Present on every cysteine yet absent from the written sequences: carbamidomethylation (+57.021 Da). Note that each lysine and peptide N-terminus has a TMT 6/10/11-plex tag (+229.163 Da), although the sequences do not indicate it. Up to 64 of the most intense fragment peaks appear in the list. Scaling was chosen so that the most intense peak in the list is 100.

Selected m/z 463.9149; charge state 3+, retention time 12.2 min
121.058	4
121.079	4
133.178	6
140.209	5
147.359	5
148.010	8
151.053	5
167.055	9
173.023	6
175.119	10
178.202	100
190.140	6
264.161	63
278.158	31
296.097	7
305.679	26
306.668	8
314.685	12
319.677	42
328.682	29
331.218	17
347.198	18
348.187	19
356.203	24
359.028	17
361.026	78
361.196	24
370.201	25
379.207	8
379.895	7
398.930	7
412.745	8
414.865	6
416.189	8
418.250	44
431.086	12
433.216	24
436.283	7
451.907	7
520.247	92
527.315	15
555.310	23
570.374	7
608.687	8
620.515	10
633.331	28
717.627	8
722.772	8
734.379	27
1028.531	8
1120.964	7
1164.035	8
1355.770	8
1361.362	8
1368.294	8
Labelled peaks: 175.119 (y1); 433.216 (y5); 520.247 (y6); 633.331 (y7); 734.379 (y8); 331.218 (b1); 418.250 (b2); 555.310 (b3); 278.158 (b3 2+); 328.682 (b4 2+); 379.207 (b5 2+); 416.189 (y5-NH3); 319.677 (b4-H2O 2+); 370.201 (b5-H2O 2+); 527.315 (a3)
Candidate: TSHTTISGGGSR
Posterior probability: 0.99
Alternatives: none close
Mods: only the fixed ones
Molecular formula: C53[13C]4H97N18[15N]O21
Intensity explained: 42%
From protein: Keratin, type II cytoskeletal 1 (KRT1, P04264)
Cleavage: one end was not made by the enzyme
Order taken from the database: G8-S11

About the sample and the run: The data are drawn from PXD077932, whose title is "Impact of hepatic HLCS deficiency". Sample species: Mus musculus. The digestion used trypsin. MS/MS on Orbitrap Fusion Lumos, fragmentation by HCD.